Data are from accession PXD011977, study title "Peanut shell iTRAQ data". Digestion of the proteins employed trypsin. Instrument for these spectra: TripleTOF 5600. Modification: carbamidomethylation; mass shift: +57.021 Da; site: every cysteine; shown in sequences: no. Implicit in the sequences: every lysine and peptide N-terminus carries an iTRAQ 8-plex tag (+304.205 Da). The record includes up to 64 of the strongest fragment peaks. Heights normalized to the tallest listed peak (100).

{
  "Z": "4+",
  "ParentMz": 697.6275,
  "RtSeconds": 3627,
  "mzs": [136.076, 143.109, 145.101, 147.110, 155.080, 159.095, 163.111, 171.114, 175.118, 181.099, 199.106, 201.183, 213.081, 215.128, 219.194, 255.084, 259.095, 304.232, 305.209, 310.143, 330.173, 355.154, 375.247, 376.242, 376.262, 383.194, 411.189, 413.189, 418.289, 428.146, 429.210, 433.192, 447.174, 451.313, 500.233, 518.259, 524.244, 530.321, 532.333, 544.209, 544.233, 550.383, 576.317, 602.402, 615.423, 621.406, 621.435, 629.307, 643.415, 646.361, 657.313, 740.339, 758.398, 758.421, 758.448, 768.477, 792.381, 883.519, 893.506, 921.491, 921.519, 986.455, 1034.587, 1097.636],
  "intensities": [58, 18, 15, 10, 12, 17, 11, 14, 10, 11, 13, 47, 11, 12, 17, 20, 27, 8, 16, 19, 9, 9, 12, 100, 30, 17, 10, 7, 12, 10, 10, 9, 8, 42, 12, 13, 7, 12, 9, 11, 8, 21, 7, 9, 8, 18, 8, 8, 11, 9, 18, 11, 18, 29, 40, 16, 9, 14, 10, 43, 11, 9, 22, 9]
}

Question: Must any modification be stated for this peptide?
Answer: None.

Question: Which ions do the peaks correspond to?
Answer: imm(Y) = 136.08, cleaved tag = 305.21, y4-NH3 2+ = 376.24, internal-PGLD = 383.19, internal-TETD = 447.17, y1 = 451.31, b3 = 530.32, y2 = 550.38, y3 = 621.44, b4 = 643.42, b5 = 758.45, y5 = 883.52, a6 = 893.51, b6 = 921.49, b7 = 1034.59, y7 = 1097.64

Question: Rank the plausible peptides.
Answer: {"APGLDYIPTETDLTIDFAVK": 0.99}

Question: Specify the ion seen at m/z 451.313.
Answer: Ion: y1. m/z: 451.313. Corresponds to the last residue (K), charge 1+.

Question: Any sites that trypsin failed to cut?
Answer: Missed cleavages: none.